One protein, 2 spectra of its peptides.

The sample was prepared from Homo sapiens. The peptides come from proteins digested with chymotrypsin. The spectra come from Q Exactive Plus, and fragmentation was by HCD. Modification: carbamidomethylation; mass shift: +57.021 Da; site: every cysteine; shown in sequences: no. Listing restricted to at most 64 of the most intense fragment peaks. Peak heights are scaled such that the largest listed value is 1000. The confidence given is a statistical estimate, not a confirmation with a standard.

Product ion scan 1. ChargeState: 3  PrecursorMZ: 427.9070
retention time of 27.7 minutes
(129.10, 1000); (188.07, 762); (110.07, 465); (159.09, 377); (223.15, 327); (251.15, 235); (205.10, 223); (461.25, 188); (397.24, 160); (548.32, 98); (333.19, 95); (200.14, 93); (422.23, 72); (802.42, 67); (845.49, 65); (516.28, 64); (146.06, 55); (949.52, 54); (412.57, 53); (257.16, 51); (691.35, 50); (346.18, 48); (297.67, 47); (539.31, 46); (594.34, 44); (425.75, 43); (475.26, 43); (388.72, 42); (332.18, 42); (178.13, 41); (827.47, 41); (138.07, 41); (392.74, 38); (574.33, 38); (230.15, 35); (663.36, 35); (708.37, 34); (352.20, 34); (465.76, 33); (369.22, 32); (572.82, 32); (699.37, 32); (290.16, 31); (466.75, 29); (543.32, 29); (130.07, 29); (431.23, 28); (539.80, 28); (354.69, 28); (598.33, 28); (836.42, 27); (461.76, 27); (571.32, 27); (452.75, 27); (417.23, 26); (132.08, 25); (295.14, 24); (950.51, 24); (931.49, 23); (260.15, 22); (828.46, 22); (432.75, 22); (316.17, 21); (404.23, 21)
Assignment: HITKGGNIGAKW - 99%
Annotated peaks: 110.07 [H immonium]; 159.09 [W immonium]; 200.14 [internal-AK]; 205.10 [y1]; 223.15 [a2]; 230.15 [internal-TK]; 251.15 [b2]; 257.16 [internal-GAK]; 260.15 [b5-H2O^2+]; 297.67 [b6^2+]; 316.17 [y2-NH3]; 333.19 [y2]; 346.18 [b7-NH3^2+]; 352.20 [b3]; 354.69 [b7^2+]; 404.23 [y3]; 422.23 [parent-NH3^3+]; 431.23 [b9-NH3^2+]; 461.25 [y4]; 465.76 [y9^2+]; 466.75 [b10-NH3^2+]; 475.26 [b10^2+]; 516.28 [y10^2+]; 539.31 [b11^2+]; 572.82 [y11^2+]; 574.33 [y5]; 594.34 [b6]; 691.35 [b7-NH3]; 708.37 [b7]; 802.42 [y8]; 949.52 [b10]

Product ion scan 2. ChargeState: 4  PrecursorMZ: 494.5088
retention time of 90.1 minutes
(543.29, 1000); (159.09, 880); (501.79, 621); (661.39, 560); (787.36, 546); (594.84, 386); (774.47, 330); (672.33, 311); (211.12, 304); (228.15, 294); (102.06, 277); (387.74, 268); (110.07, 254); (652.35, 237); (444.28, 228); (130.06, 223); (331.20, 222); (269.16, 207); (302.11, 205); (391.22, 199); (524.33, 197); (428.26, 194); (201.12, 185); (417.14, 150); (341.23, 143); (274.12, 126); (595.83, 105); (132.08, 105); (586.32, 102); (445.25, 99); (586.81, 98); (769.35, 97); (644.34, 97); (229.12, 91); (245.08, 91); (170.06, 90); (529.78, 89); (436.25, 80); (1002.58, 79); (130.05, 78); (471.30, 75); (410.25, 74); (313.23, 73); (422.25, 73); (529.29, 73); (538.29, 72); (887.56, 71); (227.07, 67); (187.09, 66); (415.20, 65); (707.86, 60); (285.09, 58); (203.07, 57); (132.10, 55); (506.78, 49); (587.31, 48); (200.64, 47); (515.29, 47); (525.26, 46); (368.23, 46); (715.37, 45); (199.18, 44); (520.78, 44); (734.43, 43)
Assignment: ARISDEDWDIIHRVHL - 99%
Annotated peaks: 102.06 [E immonium]; 110.07 [H immonium]; 132.10 [y1]; 159.09 [W immonium]; 201.12 [internal-IS]; 203.07 [internal-SD]; 211.12 [b2-NH3]; 227.07 [internal-DE-H2O]; 228.15 [b2]; 229.12 [internal-DI]; 245.08 [internal-DE]; 269.16 [y2]; 274.12 [internal-DW-CO]; 302.11 [internal-DW]; 313.23 [a3]; 331.20 [y5^2+]; 341.23 [b3]; 368.23 [y3]; 387.74 [y6^2+]; 410.25 [b4-H2O]; 415.20 [internal-WDI]; 417.14 [internal-DWD]; 428.26 [b4]; 444.28 [y7^2+]; 501.79 [y8^2+]; 515.29 [a5]; 524.33 [y4]; 543.29 [b5]; 586.32 [y9-NH3^2+]; 594.84 [y9^2+]; 644.34 [a6]; 652.35 [y10^2+]; 661.39 [y5]; 672.33 [b6]; 707.86 [y11-H2O^2+]; 769.35 [b7-H2O]; 774.47 [y6]; 787.36 [b7]; 887.56 [y7]; 1002.58 [y8]

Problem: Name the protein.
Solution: Peroxisomal multifunctional enzyme type 2 (HSD17B4, P51659).

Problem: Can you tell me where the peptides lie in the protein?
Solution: ARISDEDWDIIHRVHL (109-124), HITKGGNIGAKW (653-664).

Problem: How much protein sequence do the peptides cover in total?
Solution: Coverage: 28 of 736 residues, 4%.